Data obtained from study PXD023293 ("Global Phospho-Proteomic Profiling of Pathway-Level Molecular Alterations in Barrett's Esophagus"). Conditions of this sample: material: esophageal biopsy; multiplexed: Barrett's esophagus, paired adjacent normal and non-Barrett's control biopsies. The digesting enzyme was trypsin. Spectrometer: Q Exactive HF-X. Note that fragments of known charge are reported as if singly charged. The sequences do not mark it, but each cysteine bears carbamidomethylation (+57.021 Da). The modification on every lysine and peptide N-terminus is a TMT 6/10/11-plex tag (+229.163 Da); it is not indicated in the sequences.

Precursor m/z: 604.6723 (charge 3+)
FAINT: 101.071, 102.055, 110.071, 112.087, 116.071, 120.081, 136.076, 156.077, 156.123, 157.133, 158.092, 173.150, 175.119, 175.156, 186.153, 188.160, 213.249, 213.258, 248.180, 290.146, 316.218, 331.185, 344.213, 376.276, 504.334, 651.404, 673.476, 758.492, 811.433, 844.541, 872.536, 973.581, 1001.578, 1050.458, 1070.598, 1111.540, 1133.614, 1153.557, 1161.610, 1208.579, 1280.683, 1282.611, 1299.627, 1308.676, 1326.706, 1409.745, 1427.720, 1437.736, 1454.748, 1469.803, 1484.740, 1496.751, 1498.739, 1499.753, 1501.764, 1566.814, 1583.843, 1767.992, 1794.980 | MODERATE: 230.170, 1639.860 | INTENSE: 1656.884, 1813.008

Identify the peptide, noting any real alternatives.
NKGNECFQK
Est. probability: 0.99
Lower-ranked matches: none in contention

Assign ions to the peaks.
{"y1": 376.28, "y2": 504.33, "y3": 651.40, "y4": 811.43, "y7": 1111.54, "b1": 344.21, "b3": 758.49, "b4": 872.54, "b5": 1001.58, "b6": 1161.61, "b7": 1308.68, "a1": 316.22, "a2": 673.48, "a4": 844.54, "a5": 973.58, "a6": 1133.61, "a7": 1280.68, "imm(Q)": 101.07, "imm(E)": 102.06, "imm(F)": 120.08, "whole tag": 230.17}

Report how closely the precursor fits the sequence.
Using the theoretical m/z of 604.6729, one obtains an error of -1.0 ppm.